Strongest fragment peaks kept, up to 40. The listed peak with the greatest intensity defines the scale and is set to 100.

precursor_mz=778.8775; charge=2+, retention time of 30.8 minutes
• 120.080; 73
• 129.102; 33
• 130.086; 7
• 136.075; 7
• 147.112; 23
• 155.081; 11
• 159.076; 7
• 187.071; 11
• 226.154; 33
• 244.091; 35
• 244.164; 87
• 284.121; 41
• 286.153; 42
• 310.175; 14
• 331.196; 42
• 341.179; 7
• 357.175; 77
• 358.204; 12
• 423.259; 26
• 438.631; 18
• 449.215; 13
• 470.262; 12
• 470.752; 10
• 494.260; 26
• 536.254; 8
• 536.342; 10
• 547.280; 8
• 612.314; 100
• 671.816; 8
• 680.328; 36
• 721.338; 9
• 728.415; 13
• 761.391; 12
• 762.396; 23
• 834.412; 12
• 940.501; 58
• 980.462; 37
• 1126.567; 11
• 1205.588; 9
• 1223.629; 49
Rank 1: DAFPGEPDKELNPK
Confidence: 99%
Chemical formula: C69H105N17O24; Monoisotopic mass: 1555.7518 Da; Error: -7.3 ppm; Matched intensity: 61%; Source protein: Aminoacyl tRNA synthase complex-interacting multifunctional protein 1 (AIMP1, Q12904); Position in protein: 254-267; Organism: Homo sapiens; Measured neutral mass: 1555.740 Da
Labelled peaks: F immonium (120.080); y1-H2O (129.102); y1-NH3 (130.086); y1 (147.112); int(PG) (155.081); a2 (159.076); b2 (187.071); y2-H2O (226.154); y2 (244.164); int(PGE) (284.121); y3-NH3 (341.179); int(ELN) (357.175); y3 (358.204); y8^2 (470.752); y11^2 (612.314); y8 (940.501); y10 (1126.567); y11 (1223.629)

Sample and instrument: The sample is from Homo sapiens. Fragment ions were generated by HCD.